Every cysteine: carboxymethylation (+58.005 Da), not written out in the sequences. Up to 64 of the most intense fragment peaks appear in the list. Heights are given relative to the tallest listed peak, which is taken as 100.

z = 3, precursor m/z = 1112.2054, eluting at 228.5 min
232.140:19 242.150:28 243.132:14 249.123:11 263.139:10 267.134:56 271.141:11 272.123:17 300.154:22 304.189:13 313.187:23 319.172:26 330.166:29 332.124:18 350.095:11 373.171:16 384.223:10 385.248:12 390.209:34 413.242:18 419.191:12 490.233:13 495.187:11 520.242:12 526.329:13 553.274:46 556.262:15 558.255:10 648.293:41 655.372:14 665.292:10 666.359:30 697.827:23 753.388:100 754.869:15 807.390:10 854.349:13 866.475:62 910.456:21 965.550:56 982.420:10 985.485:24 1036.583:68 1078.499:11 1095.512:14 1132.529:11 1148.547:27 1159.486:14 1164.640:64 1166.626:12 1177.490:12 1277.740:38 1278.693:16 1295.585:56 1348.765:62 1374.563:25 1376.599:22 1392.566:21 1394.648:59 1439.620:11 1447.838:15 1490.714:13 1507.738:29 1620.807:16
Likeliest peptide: LEGLLENTDYM(ox)VLLQAAQDTAWSSITSTTF 90%
Elemental formula: C147H228N34O52S | Calculated monoisotopic mass: 3333.5963 Da | Precursor mass error: -0.6 ppm | Backbone bonds with an ion: 13 of 29 | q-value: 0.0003 | From protein: Tenascin-R (TNR, F7C5R7) | Protein positions: 1096-1125 | Taxon: Callithrix jacchus
Ions assigned:
232.140 19 ?
242.150 28 ?
243.132 14 b2
249.123 11 y2-H2O
263.139 10 ?
267.134 56 y2
271.141 11 internal QAA
272.123 17 ?
300.154 22 b3
304.189 13 ?
313.187 23 internal LQA
319.172 26 ?
330.166 29 ?
332.124 18 ?
350.095 11 ?
373.171 16 ?
384.223 10 internal LQAA
385.248 12 a4
390.209 34 ?
413.242 18 b4
419.191 12 ?
490.233 13 ?
495.187 11 ?
520.242 12 ?
526.329 13 b5
553.274 46 ?
556.262 15 y5
558.255 10 ?
648.293 41 ?
655.372 14 b6
665.292 10 ?
666.359 30 ?
697.827 23 ?
753.388 100 ?
754.869 15 ?
807.390 10 ?
854.349 13 ?
866.475 62 ?
910.456 21 ?
965.550 56 ?
982.420 10 ?
985.485 24 b9
1036.583 68 ?
1078.499 11 ?
1095.512 14 ?
1132.529 11 ?
1148.547 27 b10
1159.486 14 ?
1164.640 64 ?
1166.626 12 ?
1177.490 12 ?
1277.740 38 ?
1278.693 16 ?
1295.585 56 b11
1348.765 62 ?
1374.563 25 ?
1376.599 22 ?
1392.566 21 ?
1394.648 59 b12
1439.620 11 ?
1447.838 15 ?
1490.714 13 b13-NH3
1507.738 29 b13
1620.807 16 b14

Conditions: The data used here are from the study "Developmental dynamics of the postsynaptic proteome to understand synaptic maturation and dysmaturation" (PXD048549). The study's record names Callithrix jacchus and Mus musculus. Recorded for this sample: health: normal; time: adult; extract: postsynaptic density fraction. Proteolytic enzyme: trypsin. The instrument in this experiment was Q Exactive HF-X; ions were fragmented by HCD.